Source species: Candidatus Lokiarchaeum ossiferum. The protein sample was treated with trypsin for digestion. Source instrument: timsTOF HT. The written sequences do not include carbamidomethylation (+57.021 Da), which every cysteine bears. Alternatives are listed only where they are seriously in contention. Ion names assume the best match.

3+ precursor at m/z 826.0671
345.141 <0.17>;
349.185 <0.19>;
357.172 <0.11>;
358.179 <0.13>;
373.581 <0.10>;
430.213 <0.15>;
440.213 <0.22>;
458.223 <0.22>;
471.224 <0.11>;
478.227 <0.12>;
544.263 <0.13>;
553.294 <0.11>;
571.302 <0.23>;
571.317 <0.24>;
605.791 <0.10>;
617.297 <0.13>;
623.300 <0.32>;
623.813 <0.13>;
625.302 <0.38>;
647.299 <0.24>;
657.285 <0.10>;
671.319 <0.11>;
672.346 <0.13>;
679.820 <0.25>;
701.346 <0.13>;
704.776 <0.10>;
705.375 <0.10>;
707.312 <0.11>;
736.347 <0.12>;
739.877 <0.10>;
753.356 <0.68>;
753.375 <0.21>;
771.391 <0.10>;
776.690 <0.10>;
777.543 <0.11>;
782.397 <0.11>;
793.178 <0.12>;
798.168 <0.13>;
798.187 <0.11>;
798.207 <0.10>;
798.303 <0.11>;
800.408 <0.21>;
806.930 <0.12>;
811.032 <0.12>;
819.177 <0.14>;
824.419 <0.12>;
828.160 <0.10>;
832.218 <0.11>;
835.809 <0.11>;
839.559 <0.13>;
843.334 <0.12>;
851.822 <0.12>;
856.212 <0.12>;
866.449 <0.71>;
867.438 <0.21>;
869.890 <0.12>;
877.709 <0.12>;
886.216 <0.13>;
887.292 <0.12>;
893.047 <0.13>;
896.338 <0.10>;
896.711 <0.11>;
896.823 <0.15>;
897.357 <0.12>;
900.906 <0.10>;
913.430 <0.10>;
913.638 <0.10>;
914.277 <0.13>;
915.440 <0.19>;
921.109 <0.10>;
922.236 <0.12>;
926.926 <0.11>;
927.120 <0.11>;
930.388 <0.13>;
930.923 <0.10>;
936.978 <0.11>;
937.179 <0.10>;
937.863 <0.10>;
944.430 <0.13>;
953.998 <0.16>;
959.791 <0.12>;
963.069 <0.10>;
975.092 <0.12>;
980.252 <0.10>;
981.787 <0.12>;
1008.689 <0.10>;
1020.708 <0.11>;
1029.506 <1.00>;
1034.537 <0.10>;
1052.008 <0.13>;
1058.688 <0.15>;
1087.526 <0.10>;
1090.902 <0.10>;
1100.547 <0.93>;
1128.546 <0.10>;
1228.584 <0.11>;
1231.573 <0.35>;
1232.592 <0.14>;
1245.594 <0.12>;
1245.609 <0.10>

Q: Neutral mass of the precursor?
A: 2475.179 Da [(m/z − 1.00728) × 3].

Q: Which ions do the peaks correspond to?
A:
mz,ion
345.141,internal-DQT
349.185,y3
357.172,b3
440.213,b4-H2O
458.223,b4
478.227,y4
553.294,b5-H2O
571.302,b5
625.302,y5
672.346,b6
736.347,y6-NH3
753.356,y6
782.397,b7-H2O
800.408,b7
866.449,y7
915.440,b8
944.430,y17-H2O++
1029.506,y8
1052.008,y19-NH3++
1087.526,b10
1100.547,y9
1228.584,b12-NH3
1231.573,y10
1245.594,b12

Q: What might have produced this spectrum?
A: IDQTLTQDATGTMAYLQFEAMK 0.99

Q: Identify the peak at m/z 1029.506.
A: You are looking at y8 at m/z 1029.506, which corresponds to the last 8 residues (YLQFEAMK), charge 1+.

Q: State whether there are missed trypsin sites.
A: None present.

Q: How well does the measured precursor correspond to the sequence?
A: The expected m/z is 826.0627, making the error +5.4 ppm.

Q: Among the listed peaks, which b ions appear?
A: b3, b4, b5, b6, b7, b8, b10 and b12.